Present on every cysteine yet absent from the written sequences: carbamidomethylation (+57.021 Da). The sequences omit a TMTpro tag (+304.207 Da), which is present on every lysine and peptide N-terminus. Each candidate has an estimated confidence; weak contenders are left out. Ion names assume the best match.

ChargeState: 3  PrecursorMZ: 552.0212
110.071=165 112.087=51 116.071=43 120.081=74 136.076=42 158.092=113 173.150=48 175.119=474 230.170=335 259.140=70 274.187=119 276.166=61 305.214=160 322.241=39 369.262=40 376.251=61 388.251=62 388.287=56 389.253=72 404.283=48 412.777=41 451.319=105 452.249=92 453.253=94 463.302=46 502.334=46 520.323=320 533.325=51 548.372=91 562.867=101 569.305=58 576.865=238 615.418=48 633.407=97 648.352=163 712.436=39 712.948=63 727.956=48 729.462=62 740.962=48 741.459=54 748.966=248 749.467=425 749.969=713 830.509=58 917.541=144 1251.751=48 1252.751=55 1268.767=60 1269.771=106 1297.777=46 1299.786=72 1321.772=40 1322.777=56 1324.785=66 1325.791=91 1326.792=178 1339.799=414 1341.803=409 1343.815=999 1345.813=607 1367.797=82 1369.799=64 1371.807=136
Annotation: 112.09 = R-NH3 immonium | 158.09 = y1-NH3 | 175.12 = y1 | 259.14 = y2-NH3 | 276.17 = y2 | 305.21 = tag ion | 369.26 = b1^2 | 389.25 = y3 | 412.78 = b2^2 | 463.30 = b3^2 | 502.33 = y4 | 520.32 = b4^2 | 576.87 = b5^2 | 615.42 = y5 | 633.41 = b6^2 | 712.44 = y6-NH3 | 729.46 = y6 | 830.51 = y7 | 917.54 = y8
Leading candidate: KSTNLLLTR, very strong
Formula: C61[13C]14H134N16[15N]4O20 | Mass error: -1.0 ppm | Bonds covered: 8 of 8 | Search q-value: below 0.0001

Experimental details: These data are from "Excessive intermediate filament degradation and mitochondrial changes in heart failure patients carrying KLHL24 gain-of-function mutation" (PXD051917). Sample species: Homo sapiens. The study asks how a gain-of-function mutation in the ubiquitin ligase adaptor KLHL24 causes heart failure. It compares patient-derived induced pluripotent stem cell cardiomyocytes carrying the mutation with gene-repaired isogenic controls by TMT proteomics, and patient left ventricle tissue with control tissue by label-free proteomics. Proteins were subjected to digestion with trypsin. Run on Orbitrap Exploris 480, fragmented with HCD.